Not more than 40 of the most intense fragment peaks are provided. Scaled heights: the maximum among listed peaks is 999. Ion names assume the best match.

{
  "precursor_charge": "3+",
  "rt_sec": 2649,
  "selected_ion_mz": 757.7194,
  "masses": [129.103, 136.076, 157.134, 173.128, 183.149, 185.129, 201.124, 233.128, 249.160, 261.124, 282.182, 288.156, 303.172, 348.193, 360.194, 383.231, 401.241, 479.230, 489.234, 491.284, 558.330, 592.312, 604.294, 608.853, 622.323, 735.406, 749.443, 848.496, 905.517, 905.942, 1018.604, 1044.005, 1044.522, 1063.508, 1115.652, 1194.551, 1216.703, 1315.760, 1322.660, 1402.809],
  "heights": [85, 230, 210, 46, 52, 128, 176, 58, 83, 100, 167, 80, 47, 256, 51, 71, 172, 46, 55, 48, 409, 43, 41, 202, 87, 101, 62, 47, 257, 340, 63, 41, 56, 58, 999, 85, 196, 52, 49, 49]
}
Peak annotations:
mz,ion
479.230,y4
592.312,y5
1063.508,y9
1194.551,y10
905.942,y15(2+)
185.129,b2
348.193,b3
558.330,b5
129.103,y1-H2O
261.124,y2-NH3
157.134,a2
360.194,int. PYV
489.234,int. PYVE
136.076,imm. Y
Call: AIYIPYVEKMDENILNSMK
P(correct): 99%
Competing matches: -
Modified residues: none | Formula: C102H163N23O31S2 | Calculated monoisotopic mass: 2270.1327 Da | Precursor mass error: +1.6 ppm | Share of listed intensity explained: 39% | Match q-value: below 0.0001 | Protein: Conserved hypothetical Archael protein (MMP1688, Q6LWM1) | Protein positions: 151-169 | Observed mass: 2270.136 Da | Residues the ladder does not order: A1-I2, Y6-K9, D11-I14, N16-K19
Likely also present: ISVTPIGLIMGSTVK/2 at m/z 758.45, with b2 201.124, b4 401.241, y5 491.284, y6 622.323, y7 735.406, y8 848.496, y9 905.517, y10 1018.604, y11 1115.652, y12 1216.703, y13 1315.760, y14 1402.809

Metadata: The study covers Nitratidesulfovibrio vulgaris str. Hildenborough and Methanococcus maripaludis S2. Experimental condition: treatment: monoculture; material: whole cells; medium: CCMA medium, anaerobic, 37 °C; time: stationary phase. The peptides result from digestion with trypsin. For these measurements the instrument was Orbitrap Exploris 480 and fragmentation was done by HCD.